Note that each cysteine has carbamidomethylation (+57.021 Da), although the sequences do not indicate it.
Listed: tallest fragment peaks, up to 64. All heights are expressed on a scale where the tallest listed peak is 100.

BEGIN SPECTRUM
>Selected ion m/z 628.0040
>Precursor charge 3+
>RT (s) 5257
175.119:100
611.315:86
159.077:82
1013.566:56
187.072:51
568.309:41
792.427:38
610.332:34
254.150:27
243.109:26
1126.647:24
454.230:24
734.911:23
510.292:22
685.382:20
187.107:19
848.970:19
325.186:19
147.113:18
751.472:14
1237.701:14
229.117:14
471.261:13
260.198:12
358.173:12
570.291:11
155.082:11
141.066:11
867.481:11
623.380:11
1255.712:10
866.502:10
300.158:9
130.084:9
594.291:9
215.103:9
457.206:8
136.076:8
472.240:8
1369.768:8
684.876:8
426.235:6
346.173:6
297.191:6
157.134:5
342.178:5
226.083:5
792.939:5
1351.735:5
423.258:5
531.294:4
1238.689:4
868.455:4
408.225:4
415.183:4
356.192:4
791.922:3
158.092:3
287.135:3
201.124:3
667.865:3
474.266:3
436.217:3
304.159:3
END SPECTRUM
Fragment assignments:
147.113 → y1 +K
260.198 → y2 +L
423.258 → y3 +Y
510.292 → y4 +S
623.380 → y5 +I
751.472 → y6 +K
866.502 → y7 +D
1013.566 → y8 +F
1126.647 → y9 +I
684.876 → y11++ +NQ
791.922 → y13++ +DV
187.072 → b2 +DA
300.158 → b3 +L
415.183 → b4 +D
868.455 → b15++
130.084 → y1-NH3
1237.701 → y10-NH3
1351.735 → y11-NH3
159.077 → a2
342.178 → VNQ internal
356.192 → NQI internal
457.206 → DVNQ internal
136.076 → Imm-Y
Top hit: DALDVNQIFDKISYLK (firm)
Mods: none | Elemental formula: C86H136N20O27 | Calculated mass: 1880.9884 Da | Precursor error: +1.0 ppm | Share of listed intensity explained: 37% | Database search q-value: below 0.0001 | Protein: Leukotriene A-4 hydrolase homolog (SMACR_09169, A0A8S9A0X3) | Species: Sordaria macrospora | Measured neutral mass: 1880.990 Da | Stretches of unproven order: D1-A2, N6-Q7

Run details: Species: Sordaria macrospora. Sample conditions: strain: R19027 (wild type); genotype: wild type; genome: PRJNA391581; material: mycelium; time: 7 days; medium: BMM liquid medium; method: trypsin digestion, pH 8. The peptides result from digestion with trypsin.